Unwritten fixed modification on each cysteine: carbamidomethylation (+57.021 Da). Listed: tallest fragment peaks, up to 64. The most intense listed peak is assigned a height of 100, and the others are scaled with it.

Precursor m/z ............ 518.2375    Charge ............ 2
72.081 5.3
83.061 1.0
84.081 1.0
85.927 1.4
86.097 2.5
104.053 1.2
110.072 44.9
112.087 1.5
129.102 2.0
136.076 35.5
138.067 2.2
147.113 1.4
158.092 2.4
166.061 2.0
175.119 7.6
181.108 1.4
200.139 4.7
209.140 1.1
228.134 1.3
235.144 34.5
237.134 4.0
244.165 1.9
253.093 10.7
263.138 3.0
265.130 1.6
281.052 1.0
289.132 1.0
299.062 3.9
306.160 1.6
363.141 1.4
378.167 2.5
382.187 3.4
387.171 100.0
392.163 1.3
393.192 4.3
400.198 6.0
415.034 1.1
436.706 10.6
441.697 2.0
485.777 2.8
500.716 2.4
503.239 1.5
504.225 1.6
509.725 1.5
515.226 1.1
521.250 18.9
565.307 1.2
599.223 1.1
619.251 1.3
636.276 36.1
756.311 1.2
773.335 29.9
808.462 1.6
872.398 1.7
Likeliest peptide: YVHDQSMR (0.99)
Formula: C43H66N14O14S
Monoisotopic mass: 1034.4604 Da
Error: +0.1 ppm
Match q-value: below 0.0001
From protein: Metallo-beta-lactamase domain-containing protein (TRIADDRAFT_37642, B3RTI2)
Location: 375-382
Neutral mass: 1034.460 Da
Assignments:
- 72.081: V immonium
- 104.053: M immonium
- 110.072: H immonium
- 112.087: R-NH3 immonium
- 136.076: Y immonium
- 158.092: y1-NH3
- 175.119: y1
- 209.140: int(VH-CO)
- 235.144: a2
- 237.134: int(VH)
- 253.093: int(HD)
- 263.138: b2
- 289.132: y2-NH3
- 306.160: y2
- 378.167: y6-H2O 2+
- 382.187: b3-H2O
- 387.171: y6 2+
- 393.192: y3
- 400.198: b3
- 436.706: y7 2+
- 503.239: y4-H2O
- 504.225: y4-NH3
- 509.725: precursor-NH3 2+
- 515.226: b4
- 521.250: y4
- 619.251: y5-NH3
- 636.276: y5
- 756.311: y6-NH3
- 773.335: y6
- 872.398: y7

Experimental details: organism=Trichoplax sp. H2. Conditions of this sample: material: whole animals. For digestion, trypsin was used. Mass spectrometer: Q Exactive. Fragmentation method: HCD.